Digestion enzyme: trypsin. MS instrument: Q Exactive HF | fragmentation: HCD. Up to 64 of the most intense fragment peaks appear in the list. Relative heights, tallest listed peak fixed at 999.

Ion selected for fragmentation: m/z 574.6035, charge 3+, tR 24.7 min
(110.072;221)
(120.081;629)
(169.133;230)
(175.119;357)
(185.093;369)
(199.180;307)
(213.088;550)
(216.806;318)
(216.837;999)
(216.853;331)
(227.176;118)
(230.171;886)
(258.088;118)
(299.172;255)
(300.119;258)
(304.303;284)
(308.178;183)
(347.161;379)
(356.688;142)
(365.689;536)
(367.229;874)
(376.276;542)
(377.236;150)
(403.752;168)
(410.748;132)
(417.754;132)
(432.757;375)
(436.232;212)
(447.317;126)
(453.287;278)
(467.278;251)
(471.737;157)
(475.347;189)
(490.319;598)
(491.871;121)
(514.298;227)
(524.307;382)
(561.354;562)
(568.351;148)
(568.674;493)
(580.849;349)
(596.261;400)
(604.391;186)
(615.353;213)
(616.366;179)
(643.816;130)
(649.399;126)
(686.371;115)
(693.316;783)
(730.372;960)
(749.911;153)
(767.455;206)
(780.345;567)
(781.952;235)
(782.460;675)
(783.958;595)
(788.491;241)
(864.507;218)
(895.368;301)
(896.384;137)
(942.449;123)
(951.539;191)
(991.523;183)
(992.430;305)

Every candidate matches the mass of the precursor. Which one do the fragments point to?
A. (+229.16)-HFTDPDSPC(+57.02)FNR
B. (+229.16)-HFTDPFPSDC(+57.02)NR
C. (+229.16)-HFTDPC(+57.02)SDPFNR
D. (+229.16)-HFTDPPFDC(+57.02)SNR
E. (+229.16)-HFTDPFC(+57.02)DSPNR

Candidate A. Matches among the b and y ions: 16 for A, 9 for B, 10 for C, 9 for D and 9 for E.

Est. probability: 0.99
Fragment matches: 175.119 [y1], 436.232 [y3], 596.261 [y4], 693.316 [y5], 347.161 [y5 2+], 780.345 [y6], 895.368 [y7], 992.430 [y8], 367.229 [b1], 514.298 [b2], 615.353 [b3], 308.178 [b3 2+], 730.372 [b4], 365.689 [b4 2+], 942.449 [b6], 471.737 [b6 2+], 299.172 [b3-H2O 2+], 356.688 [b4-H2O 2+], 300.119 [internal-PDS], 110.072 [Imm-H], 120.081 [Imm-F], 230.171 [cleaved tag]